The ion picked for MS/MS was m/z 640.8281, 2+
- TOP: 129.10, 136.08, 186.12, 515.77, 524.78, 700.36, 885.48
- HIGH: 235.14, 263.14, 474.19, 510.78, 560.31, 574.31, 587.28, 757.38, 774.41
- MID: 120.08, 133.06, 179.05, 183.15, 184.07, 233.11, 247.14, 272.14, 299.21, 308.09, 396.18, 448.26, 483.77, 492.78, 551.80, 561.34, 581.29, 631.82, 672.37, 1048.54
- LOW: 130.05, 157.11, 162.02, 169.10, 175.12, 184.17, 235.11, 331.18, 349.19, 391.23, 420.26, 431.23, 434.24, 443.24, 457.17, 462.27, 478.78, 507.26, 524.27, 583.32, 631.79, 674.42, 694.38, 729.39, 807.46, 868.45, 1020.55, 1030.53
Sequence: RDSDILGKYVD
P(correct): 0.99
Also possible: none close
Monoisotopic mass: 1279.6408 Da
Intensity explained: 72%
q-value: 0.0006
From protein: 10 kDa heat shock protein, mitochondrial (Hspe1, Q64433)
Neutral mass: 1279.642 Da
Order taken from the database: R1-D2, S3-D4
Peak annotations: y2 = 233.11; y3 = 396.18; y4 = 524.27; y5 = 581.29; y6 = 694.38; y7 = 807.46; b2 = 272.14; b4 = 474.19; b5 = 587.28; b6 = 700.36; b7 = 757.38; b8 = 885.48; b8 2+ = 443.24; b9 = 1048.54; b9 2+ = 524.78; b10 2+ = 574.31; b4-NH3 = 457.17; b8-NH3 = 868.45; b8-H2O 2+ = 434.24; b9-H2O = 1030.53; b9-H2O 2+ = 515.77; a6 = 672.37; a7 = 729.39; a9 = 1020.55; prec-H2O 2+ = 631.82; internal GK = 186.12; internal YV-CO = 235.14; internal YV = 263.14; internal LGK = 299.21; internal GKY = 349.19; internal KYV = 391.23; internal GKYV = 448.26; internal LGKY = 462.27; Imm-Y = 136.08

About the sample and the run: The sample under study is from Mus musculus. Proteolytic digestion was not part of the sample preparation. Fragmentation by HCD.